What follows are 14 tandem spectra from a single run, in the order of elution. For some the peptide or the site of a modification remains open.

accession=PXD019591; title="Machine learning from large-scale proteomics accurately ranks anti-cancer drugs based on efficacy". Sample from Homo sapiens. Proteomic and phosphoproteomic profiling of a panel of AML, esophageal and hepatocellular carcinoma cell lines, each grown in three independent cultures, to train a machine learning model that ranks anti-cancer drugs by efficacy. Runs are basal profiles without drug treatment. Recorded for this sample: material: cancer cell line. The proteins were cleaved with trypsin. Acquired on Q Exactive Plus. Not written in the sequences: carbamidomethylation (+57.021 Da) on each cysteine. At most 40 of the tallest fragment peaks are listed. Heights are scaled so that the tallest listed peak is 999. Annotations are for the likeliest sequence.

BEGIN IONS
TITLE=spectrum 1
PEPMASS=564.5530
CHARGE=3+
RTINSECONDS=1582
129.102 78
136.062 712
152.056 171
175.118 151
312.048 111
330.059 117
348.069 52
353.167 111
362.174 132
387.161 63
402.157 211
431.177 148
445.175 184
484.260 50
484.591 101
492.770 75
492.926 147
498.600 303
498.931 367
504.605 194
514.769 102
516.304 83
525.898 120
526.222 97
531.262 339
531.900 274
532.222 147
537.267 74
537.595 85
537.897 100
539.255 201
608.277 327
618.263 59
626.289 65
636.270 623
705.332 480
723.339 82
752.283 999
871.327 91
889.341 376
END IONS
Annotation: {"175.118": "y1 +R", "539.255": "y5", "402.157": "y7++ +PS[Phospho]", "387.161": "b3 +DRD", "752.283": "b6 +YSD", "889.341": "b7 +H", "445.175": "b7++", "608.277": "y6-H3PO4", "705.332": "y7-H3PO4", "353.167": "y7-H3PO4++", "871.327": "b7-H2O"}
Top hit: DRDYSDHPS[Phospho]GGSYR
How sure: strong, 90%
Modifications: phosphorylation on S9 | Intensity explained: 39% | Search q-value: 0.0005

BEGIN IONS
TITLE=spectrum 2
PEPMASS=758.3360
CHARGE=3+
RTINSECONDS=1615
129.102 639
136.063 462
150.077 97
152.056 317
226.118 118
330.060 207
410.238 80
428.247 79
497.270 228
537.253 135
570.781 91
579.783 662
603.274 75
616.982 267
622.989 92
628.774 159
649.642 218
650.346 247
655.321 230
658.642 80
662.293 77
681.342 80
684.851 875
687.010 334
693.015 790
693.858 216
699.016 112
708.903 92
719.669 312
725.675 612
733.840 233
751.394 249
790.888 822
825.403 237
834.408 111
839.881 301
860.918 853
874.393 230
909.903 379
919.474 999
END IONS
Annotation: {"650.346": "y6", "751.394": "y7 +T", "919.474": "y9 +PA", "733.840": "y13++", "839.881": "y15++ +PD", "428.247": "b4", "603.274": "y11-H2O++", "684.851": "y13-H3PO4++", "790.888": "y15-H3PO4++", "874.393": "y16-H3PO4++", "909.903": "y17-H3PO4++", "410.238": "b4-H2O", "497.270": "b5-H3PO4", "628.774": "b11-H3PO4++", "725.675": "precursor-H3PO4+++"}
Top hit: LDKAS[Phospho]PDSRHS[Phospho]PATISSSTR
How sure: moderate, 80%
Other candidates: LDKAS[Phospho]PDS[Phospho]RHSPATISSSTR - very weak, 10%
Positional isomers that this scan does not fully resolve.

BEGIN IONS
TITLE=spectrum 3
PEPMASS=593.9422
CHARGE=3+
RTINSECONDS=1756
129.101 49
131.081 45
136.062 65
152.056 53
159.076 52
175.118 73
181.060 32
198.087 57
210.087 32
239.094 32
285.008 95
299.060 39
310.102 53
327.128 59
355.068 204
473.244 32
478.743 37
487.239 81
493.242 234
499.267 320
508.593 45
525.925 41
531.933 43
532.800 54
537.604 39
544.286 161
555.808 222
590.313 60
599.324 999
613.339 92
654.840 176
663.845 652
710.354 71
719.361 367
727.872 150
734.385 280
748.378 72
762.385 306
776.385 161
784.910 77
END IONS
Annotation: {"175.118": "y1 +R", "613.339": "y5", "499.267": "y8++ +NNR", "555.808": "y9++ +I", "599.324": "y10++ +S", "663.845": "y11++ +E", "727.872": "y12++ +Q", "159.076": "b2 +AS", "590.313": "y10-H2O++", "654.840": "y11-H2O++", "719.361": "y12-NH3++", "762.385": "y13-H3PO4++", "131.081": "a2"}
Top hit: ASS[Phospho]QESINNRPNNLR
How sure: very strong, 98%
Modifications: phosphorylation on S3 | Intensity explained: 62% | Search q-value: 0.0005

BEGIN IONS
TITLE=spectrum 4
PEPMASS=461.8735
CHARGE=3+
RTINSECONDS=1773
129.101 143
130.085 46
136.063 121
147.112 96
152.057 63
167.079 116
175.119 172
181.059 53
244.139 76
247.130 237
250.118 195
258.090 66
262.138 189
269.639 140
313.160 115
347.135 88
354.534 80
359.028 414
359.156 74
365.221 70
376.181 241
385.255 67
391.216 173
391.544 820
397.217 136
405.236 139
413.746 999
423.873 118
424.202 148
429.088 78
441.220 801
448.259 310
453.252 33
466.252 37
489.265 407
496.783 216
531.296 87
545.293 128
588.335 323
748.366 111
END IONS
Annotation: {"147.112": "y1 +K", "262.138": "y2 +D", "376.181": "y3 +N", "489.265": "y4 +L", "588.335": "y5 +V", "748.366": "y6 +C", "244.139": "b2 +SR", "129.101": "y1-H2O", "130.085": "y1-NH3", "359.156": "y3-NH3", "313.160": "b3-H3PO4", "441.220": "b4-H3PO4", "269.639": "b5-H3PO4++"}
Top hit: SRS[Phospho]QPCVLNDK
How sure: strong, 95%
Modifications: phosphorylation on S3 | Intensity explained: 35% | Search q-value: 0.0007

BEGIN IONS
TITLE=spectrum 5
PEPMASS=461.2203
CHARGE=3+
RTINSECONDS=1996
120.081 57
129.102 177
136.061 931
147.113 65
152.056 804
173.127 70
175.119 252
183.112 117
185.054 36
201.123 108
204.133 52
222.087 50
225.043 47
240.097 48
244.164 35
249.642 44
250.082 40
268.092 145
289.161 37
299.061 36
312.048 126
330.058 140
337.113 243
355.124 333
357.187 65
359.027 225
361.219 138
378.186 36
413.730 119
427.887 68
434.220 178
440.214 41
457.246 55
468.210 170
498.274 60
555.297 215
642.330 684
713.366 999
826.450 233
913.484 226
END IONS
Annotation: {"175.119": "y1 +R", "361.219": "y3 +SV", "498.274": "y4 +H", "249.642": "y4++", "555.297": "y5 +G", "642.330": "y6 +S", "713.366": "y7 +A", "357.187": "y7++", "826.450": "y8 +L", "413.730": "y8++", "913.484": "y9 +S", "457.246": "y9++", "201.123": "b2 +LS", "183.112": "b2-H2O", "173.127": "a2"}
Top hit: LSS[Phospho]TSLASGHSVR
How sure: weak, 55%
Other candidates: LS[Phospho]STSLASGHSVR - weak, 40%
Positional isomers that this scan does not fully resolve.

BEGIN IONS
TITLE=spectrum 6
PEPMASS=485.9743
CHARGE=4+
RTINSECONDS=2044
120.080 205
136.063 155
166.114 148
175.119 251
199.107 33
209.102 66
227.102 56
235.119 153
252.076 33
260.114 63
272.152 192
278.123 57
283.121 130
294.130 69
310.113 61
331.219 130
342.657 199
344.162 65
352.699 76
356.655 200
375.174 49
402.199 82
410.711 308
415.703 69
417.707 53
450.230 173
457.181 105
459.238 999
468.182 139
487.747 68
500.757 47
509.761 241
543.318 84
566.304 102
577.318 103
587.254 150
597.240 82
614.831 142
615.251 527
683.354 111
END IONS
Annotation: {"175.119": "y1 +R", "331.219": "y2 +R", "166.114": "y2++", "272.152": "y4++ +PD", "468.182": "b5", "615.251": "b6 +F", "356.655": "b7++ +P", "683.354": "y6-H3PO4", "410.711": "y7-H3PO4++", "459.238": "y8-H3PO4++", "509.761": "y9-H3PO4++", "566.304": "y10-H3PO4++", "614.831": "y11-H3PO4++", "278.123": "b3-H2O", "597.240": "b6-H2O", "587.254": "a6", "199.107": "internal-TP", "209.102": "internal-HA", "235.119": "internal-PH", "310.113": "internal-HGD", "457.181": "internal-HGDF", "120.080": "imm(F)"}
Top hit: ASHGDFPLTPHAS[Phospho]PDRR
How sure: very strong, 99%
Modifications: phosphorylation on S13 | Intensity explained: 74%

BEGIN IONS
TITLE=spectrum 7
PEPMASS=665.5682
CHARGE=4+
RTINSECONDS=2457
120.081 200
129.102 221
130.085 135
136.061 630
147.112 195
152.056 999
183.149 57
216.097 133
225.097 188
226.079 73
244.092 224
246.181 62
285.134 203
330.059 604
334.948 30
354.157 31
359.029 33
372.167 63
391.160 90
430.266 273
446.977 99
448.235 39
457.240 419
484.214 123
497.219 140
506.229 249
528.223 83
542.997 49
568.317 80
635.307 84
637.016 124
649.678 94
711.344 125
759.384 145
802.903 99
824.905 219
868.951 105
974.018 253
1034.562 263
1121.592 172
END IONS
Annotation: {"147.112": "y1 +K", "246.181": "y2 +V", "430.266": "y4 +PS", "506.229": "y8++", "711.344": "y19+++", "244.092": "b2 +NE", "391.160": "b3 +F", "528.223": "b4 +H", "824.905": "b15++", "129.102": "y1-H2O", "130.085": "y1-NH3", "457.240": "y8-H3PO4++", "497.219": "y8-H2O++", "868.951": "y16-H3PO4++", "974.018": "y18-H3PO4++", "226.079": "b2-H2O", "216.097": "a2", "225.097": "internal-HS", "285.134": "internal-FH", "354.157": "internal-FHS-H2O", "372.167": "internal-FHS", "120.081": "imm(F)"}
Top hit: NEFHSPIGLTRPSPDERES[Phospho]PSVK
How sure: strong, 90%
Modifications: phosphorylation on S19 | Intensity explained: 50% | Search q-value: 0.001

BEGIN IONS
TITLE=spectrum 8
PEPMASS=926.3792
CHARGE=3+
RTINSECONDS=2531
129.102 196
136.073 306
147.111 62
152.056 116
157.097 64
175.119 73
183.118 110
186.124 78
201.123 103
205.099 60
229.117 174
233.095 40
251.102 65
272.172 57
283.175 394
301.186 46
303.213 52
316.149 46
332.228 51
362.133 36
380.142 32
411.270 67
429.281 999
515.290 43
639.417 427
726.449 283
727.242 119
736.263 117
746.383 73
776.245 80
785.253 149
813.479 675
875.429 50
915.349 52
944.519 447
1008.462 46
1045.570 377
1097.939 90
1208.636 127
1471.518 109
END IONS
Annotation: {"147.111": "y1 +K", "332.228": "y3 +GK", "429.281": "y4 +P", "639.417": "y6 +PL", "726.449": "y7 +S", "813.479": "y8 +S", "944.519": "y9 +M", "1045.570": "y10 +T", "1208.636": "y11 +Y", "229.117": "b2 +LD", "316.149": "b3 +S", "915.349": "b8", "785.253": "b13++", "129.102": "y1-H2O", "411.270": "y4-H2O", "1471.518": "b13-H3PO4", "736.263": "b13-H3PO4++", "776.245": "b13-H2O++", "201.123": "a2", "186.124": "internal-GK", "205.099": "internal-TM-CO", "233.095": "internal-TM", "283.175": "internal-PGK", "362.133": "internal-DYT-H2O", "380.142": "internal-DYT", "136.073": "imm(Y)"}
Top hit: LDSSEMDHS[Phospho]ENEDYTMSSPLPGKK
How sure: moderate, 80%
Other candidates: LDSS[Phospho]EMDHSENEDYTMSSPLPGKK - very weak, 15%
Positional isomers that this scan does not fully resolve.

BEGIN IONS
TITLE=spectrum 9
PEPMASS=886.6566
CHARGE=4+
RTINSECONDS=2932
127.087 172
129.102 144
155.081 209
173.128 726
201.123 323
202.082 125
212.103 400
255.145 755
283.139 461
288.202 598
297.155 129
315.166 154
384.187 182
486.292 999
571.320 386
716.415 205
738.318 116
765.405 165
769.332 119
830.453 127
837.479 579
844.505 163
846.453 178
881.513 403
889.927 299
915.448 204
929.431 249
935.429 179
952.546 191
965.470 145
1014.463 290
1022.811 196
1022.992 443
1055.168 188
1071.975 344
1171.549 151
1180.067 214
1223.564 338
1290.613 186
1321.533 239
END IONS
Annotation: {"486.292": "y4", "881.513": "y8", "952.546": "y9 +A", "155.081": "b2 +GP", "212.103": "b3 +G", "283.139": "b4 +A", "129.102": "y1-H2O", "127.087": "a2", "255.145": "a4", "297.155": "internal-APQ", "315.166": "internal-EGK"}
Top hit: GPGAPGLAHLQES[Phospho]QAGS[Phospho]DTDVEEGKAPQAVPLEK
How sure: very weak, 35%
Other candidates: GPGAPGLAHLQES[Phospho]QAGSDT[Phospho]DVEEGKAPQAVPLEK - very weak, 15%; GPGAPGLAHLQESQAGS[Phospho]DT[Phospho]DVEEGKAPQAVPLEK - very weak, 10%
Positional isomers that this scan does not fully resolve.

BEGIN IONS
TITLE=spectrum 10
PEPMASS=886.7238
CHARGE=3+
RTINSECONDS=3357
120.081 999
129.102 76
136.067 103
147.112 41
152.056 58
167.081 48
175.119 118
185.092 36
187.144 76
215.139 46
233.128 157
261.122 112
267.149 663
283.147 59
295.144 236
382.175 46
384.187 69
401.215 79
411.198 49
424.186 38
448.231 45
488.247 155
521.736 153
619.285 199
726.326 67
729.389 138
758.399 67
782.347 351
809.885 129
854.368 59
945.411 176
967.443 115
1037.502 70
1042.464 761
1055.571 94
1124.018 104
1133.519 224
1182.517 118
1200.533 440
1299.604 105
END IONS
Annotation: {"175.119": "y1 +R", "401.215": "y3 +PE", "488.247": "y4 +S", "619.285": "y5 +M", "782.347": "y6 +Y", "945.411": "y7 +Y", "1042.464": "y8 +P", "521.736": "y8++", "1200.533": "y10 +GT", "1299.604": "y11 +V", "1182.517": "y21++", "295.144": "b2 +FF", "382.175": "b3 +S", "384.187": "y3-NH3", "809.885": "y14-H3PO4++", "1133.519": "y21-H3PO4++", "267.149": "a2", "167.081": "internal-SP-H2O", "185.092": "internal-SP", "233.128": "internal-PY-CO", "261.122": "internal-PY", "424.186": "internal-PYY", "120.081": "imm(F)"}
Top hit: FFSSETTAAHS[Phospho]LVGTPYYMSPER
How sure: strong, 95%
Modifications: phosphorylation on S11 | Intensity explained: 81%

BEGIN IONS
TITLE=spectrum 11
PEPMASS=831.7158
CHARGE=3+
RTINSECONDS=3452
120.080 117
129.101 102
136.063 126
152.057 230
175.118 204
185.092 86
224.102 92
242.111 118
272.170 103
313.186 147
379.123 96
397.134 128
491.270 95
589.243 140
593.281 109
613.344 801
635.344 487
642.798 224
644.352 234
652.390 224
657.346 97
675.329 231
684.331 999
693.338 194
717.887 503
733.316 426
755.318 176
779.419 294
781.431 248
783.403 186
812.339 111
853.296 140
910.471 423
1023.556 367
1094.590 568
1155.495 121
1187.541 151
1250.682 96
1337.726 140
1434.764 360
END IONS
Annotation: {"175.118": "y1 +R", "652.390": "y6", "781.431": "y7 +E", "910.471": "y8 +E", "1023.556": "y9 +L", "1094.590": "y10 +A", "1250.682": "y12 +GV", "1337.726": "y13 +S", "1434.764": "y14 +P", "717.887": "y14++", "783.403": "y15++ +M", "224.102": "internal-PSG-H2O", "242.111": "internal-PSG"}
Top hit: QESSSS[Phospho]LEMPSGVALEEGAHVLR
How sure: very weak, 25%
Other candidates: QESS[Phospho]SSLEMPSGVALEEGAHVLR - very weak, 25%; QESSS[Phospho]SLEMPSGVALEEGAHVLR - very weak, 20%; QES[Phospho]SSSLEMPSGVALEEGAHVLR - very weak, 20%
Positional isomers that this scan does not fully resolve.

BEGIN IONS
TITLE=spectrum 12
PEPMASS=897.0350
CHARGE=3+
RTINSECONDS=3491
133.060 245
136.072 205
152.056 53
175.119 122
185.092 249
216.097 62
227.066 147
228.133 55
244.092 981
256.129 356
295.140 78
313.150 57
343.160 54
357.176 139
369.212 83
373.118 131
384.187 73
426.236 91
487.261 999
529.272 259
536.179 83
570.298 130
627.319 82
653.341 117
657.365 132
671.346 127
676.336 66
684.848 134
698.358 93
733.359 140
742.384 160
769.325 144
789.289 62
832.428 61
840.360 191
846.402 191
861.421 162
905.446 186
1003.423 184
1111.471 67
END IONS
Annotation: {"175.119": "y1 +R", "487.261": "y5", "769.325": "y7 +TT[Phospho]", "840.360": "y8 +A", "1003.423": "y9 +Y", "244.092": "b2 +DQ", "357.176": "b3 +L", "570.298": "y6-H3PO4", "671.346": "y7-H3PO4", "742.384": "y8-H3PO4", "905.446": "y9-H3PO4", "227.066": "b2-NH3", "216.097": "a2", "313.150": "internal-PGGT", "373.118": "internal-PDC", "426.236": "internal-PGGTL", "536.179": "internal-PDCY"}
Top hit: DQLPDCYSTT[Phospho]PGGTLYATT[Phospho]PGGTR
How sure: weak, 50%
Other candidates: DQLPDCYS[Phospho]TTPGGTLYATT[Phospho]PGGTR - very weak, 15%; DQLPDCYST[Phospho]TPGGTLYATT[Phospho]PGGTR - very weak, 10%; DQLPDCYSTTPGGT[Phospho]LYATT[Phospho]PGGTR - very weak, 10%
Positional isomers that this scan does not fully resolve.

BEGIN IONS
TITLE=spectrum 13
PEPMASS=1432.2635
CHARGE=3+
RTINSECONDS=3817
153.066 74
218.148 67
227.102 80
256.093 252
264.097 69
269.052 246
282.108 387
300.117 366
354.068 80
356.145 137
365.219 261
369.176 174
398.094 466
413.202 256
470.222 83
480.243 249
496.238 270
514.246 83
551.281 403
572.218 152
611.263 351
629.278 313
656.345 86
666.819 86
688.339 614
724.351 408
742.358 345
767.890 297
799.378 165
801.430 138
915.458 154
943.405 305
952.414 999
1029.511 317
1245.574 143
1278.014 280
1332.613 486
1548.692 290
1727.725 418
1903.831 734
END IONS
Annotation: {"218.148": "y2 +AK", "365.219": "y3 +F", "480.243": "y4 +D", "551.281": "y5 +A", "688.339": "y6 +H", "801.430": "y7 +L", "915.458": "y8 +N", "1029.511": "y9 +N", "1245.574": "y11 +SE", "1332.613": "y12 +S", "666.819": "y12++", "1548.692": "y14 +TD", "1903.831": "y17 +PEE", "952.414": "y17++", "1278.014": "y22++", "269.052": "b2 +ST[Phospho]", "398.094": "b3 +E", "943.405": "y17-H2O++", "300.117": "b3-H3PO4", "413.202": "b4-H3PO4", "514.246": "b5-H3PO4", "629.278": "b6-H3PO4", "742.358": "b7-H3PO4", "799.378": "b8-H3PO4", "227.102": "internal-PE", "356.145": "internal-PEE", "572.218": "internal-PEETD"}
Top hit: ST[Phospho]ELTDLGLDSLDNSVTCECTPEETDSSENNLHADFAK
How sure: moderate, 65%
Other candidates: S[Phospho]TELTDLGLDSLDNSVTCECTPEETDSSENNLHADFAK - very weak, 30%
Positional isomers that this scan does not fully resolve.

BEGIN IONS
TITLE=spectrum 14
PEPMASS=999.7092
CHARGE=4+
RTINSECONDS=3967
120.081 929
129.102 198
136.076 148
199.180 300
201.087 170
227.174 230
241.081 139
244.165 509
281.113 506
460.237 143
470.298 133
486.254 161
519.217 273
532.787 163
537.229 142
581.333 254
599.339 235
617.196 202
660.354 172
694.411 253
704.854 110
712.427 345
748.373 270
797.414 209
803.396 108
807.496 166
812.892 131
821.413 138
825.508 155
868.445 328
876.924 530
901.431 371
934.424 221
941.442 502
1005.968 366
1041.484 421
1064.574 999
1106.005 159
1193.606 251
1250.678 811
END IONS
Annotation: {"244.165": "y2 +PK", "460.237": "y4 +SE", "660.354": "y6 +TV", "797.414": "y7 +H", "868.445": "y8 +A", "1064.574": "y10 +PV", "532.787": "y10++", "1193.606": "y11 +E", "704.854": "y13++ +SQ", "748.373": "y14++ +S", "812.892": "y15++ +E", "876.924": "y17++ +GA", "941.442": "y18++ +E", "1005.968": "y19++ +E", "1041.484": "y20++ +A", "1106.005": "y21++ +E", "227.174": "b2 +LL", "470.298": "b5 +TAA", "599.339": "b6 +E", "712.427": "b7 +L", "825.508": "b8 +L", "129.102": "y1-H2O", "581.333": "b6-H2O", "694.411": "b7-H2O", "807.496": "b8-H2O", "199.180": "a2", "201.087": "internal-AE", "136.076": "imm(Y)"}
Top hit: LLTAAELLLDYDTGS[Phospho]EEAEEGAESSQEPVAHTVSEPK
How sure: weak, 40%
Other candidates: LLTAAELLLDYDT[Phospho]GSEEAEEGAESSQEPVAHTVSEPK - very weak, 35%; LLTAAELLLDY[Phospho]DTGSEEAEEGAESSQEPVAHTVSEPK - very weak, 25%
Positional isomers that this scan does not fully resolve.